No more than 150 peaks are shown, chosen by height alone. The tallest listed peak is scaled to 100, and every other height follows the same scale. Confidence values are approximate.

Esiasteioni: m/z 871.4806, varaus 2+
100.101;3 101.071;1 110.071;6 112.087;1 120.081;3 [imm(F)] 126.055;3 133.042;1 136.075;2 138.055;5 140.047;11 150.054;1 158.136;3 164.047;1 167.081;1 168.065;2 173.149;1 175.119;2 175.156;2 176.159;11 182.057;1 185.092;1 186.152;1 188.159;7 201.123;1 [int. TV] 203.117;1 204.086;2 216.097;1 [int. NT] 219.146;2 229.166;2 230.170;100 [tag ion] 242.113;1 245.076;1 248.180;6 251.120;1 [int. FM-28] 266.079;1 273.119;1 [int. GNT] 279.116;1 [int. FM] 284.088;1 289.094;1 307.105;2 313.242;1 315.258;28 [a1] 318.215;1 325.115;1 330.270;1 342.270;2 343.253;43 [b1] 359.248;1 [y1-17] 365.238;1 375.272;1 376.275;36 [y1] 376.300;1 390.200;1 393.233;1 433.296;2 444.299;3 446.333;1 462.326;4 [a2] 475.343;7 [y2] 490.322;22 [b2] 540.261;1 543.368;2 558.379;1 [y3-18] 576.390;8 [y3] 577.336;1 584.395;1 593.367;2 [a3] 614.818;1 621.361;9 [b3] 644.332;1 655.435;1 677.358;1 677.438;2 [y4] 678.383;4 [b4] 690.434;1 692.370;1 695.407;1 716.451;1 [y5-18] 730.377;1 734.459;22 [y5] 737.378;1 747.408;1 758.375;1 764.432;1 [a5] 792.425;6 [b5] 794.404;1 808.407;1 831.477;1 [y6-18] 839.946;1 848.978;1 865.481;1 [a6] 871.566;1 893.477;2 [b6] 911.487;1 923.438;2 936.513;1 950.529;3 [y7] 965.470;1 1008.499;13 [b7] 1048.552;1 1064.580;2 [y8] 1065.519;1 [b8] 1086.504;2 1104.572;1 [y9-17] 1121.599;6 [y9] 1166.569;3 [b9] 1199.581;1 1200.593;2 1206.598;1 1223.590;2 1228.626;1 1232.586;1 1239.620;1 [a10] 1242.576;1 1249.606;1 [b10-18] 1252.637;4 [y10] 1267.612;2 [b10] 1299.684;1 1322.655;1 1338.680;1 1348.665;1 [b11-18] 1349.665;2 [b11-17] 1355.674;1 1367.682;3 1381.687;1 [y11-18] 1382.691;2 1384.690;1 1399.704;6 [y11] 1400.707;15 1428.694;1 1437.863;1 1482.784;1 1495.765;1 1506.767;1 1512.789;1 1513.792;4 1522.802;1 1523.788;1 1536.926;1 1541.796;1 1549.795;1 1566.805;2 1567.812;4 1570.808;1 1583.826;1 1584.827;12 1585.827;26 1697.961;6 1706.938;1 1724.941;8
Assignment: [TMT6plex]-IFMGNTDGTTVK[TMT6plex] (confidence 99%)
Modified residues: a TMT 6/10/11-plex tag on the N-terminus and a TMT 6/10/11-plex tag on K12 | Elemental formula: C71[13C]8H130N16[15N]2O23S | Calculated mass: 1740.9486 Da | Explained intensity: 60% | Protein: F5/8 type C domain-containing protein (NEMVEDRAFT_v1g130647, A7ST25)

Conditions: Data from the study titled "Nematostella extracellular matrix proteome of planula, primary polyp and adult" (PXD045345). The sample derives from Nematostella vectensis. Sample details: material: decellularized mesoglea (extracellular matrix). The peptides come from proteins digested with trypsin. MS used: Q Exactive.